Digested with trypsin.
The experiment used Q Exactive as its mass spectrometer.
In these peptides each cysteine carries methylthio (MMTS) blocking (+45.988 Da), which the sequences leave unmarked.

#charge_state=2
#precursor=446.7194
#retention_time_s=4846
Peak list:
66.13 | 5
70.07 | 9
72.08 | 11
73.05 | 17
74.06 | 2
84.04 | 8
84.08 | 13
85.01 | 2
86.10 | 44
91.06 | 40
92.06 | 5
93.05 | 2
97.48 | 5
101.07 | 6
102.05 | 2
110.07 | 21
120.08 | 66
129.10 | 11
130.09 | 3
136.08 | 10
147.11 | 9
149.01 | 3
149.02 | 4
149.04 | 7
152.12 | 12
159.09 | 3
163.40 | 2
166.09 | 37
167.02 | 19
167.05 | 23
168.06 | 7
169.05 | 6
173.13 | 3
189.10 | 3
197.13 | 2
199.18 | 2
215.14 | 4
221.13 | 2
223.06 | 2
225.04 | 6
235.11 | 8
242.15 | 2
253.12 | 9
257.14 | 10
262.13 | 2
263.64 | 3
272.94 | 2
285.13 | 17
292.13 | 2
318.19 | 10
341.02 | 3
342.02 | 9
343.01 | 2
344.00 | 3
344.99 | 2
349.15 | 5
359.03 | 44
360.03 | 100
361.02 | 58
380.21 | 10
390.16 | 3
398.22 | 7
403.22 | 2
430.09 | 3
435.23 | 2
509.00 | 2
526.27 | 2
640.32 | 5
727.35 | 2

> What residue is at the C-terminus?
F = phenylalanine.

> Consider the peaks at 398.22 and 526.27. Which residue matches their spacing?
Gap 128.05: glutamine (Q), residue mass 128.06.

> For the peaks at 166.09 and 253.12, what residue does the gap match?
It works out to 87.03, which fits serine (S) (residue mass 87.03).

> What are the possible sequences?
HFIQGGSF
Confidence: 95%

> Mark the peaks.
166.09 is y1 | 253.12 is y2 | 285.13 is b2 | 398.22 is b3 | 526.27 is b4 | 263.64 is b4(2+) | 640.32 is b6 | 727.35 is b7 | 235.11 is y2-H2O | 292.13 is y3-H2O | 349.15 is y4-H2O | 380.21 is b3-H2O | 257.14 is a2 | 84.04 is immonium Q-NH3 | 86.10 is immonium L/I | 101.07 is immonium Q | 110.07 is immonium H | 120.08 is immonium F